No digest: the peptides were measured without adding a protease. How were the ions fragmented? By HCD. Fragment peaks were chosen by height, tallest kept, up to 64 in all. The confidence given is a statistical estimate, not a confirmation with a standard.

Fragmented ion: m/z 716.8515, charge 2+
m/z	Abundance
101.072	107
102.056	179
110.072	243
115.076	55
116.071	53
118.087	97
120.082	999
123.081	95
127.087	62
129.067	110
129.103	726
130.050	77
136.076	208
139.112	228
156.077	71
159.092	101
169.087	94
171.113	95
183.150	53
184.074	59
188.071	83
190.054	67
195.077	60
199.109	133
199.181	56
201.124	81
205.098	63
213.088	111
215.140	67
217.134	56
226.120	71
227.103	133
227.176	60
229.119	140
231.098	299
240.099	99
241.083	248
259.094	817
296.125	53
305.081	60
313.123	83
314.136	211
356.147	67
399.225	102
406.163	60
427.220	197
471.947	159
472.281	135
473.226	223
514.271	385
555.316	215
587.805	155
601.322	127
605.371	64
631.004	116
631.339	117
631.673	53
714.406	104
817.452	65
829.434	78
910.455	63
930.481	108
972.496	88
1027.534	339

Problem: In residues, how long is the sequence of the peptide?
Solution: The peptide has 12 residues.

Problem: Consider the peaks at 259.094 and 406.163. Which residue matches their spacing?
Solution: A difference of 147.069 is observed; it matches phenylalanine (F), residue mass 147.068.

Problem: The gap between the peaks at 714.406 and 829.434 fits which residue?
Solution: The match is aspartate (D): gap 115.028, residue mass 115.027.

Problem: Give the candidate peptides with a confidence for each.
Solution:
  EEFPTDLKPEEV [0.99]

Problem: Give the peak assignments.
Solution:
102.056: a(1)
118.087: y(1)
120.082: Imm-F
171.113: internal PT-CO
199.109: internal PT
227.103: internal PE
229.119: y(2)-H2O
231.098: a(2)
241.083: b(2)-H2O
259.094: b(2)
296.125: internal PTD-H2O
314.136: internal PTD
356.147: internal PEE
406.163: b(3)
427.220: internal PTDL
473.226: y(4)
514.271: y(9)²⁺
555.316: internal PTDLK
587.805: y(10)²⁺
601.322: y(5)
714.406: y(6)
829.434: y(7)
930.481: y(8)
1027.534: y(9)

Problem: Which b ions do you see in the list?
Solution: b2 and b3.